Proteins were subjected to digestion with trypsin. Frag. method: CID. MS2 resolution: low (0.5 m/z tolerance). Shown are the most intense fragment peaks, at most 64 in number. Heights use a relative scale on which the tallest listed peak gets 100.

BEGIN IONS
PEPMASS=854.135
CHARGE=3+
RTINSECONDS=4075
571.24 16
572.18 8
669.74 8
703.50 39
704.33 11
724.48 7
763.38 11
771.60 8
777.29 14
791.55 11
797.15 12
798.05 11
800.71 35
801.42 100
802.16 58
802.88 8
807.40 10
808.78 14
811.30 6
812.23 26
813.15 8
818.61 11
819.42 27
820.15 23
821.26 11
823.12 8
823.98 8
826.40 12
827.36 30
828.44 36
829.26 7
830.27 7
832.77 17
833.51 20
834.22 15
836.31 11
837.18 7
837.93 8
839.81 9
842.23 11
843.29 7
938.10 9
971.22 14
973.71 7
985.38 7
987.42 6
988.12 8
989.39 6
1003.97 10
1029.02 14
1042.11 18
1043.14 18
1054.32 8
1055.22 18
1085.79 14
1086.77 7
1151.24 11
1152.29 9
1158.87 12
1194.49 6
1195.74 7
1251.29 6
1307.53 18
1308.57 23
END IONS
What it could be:
  [Carbamidomethyl]-LGYSPLHQAAQQGHTDIVTLLLK - doubtful, 35%
Precursor neutral mass: 2559.383 Da
Explained peaks: 669.74 y12 2+ | 807.40 b7-H2O | 823.98 b15 2+ | 938.10 b17 2+ | 987.42 b18 2+ | 1029.02 b19-H2O 2+ | 1042.11 y19 2+ | 1085.79 y20 2+ or b20-H2O 2+ | 1151.24 b21 2+ | 1195.74 y22 2+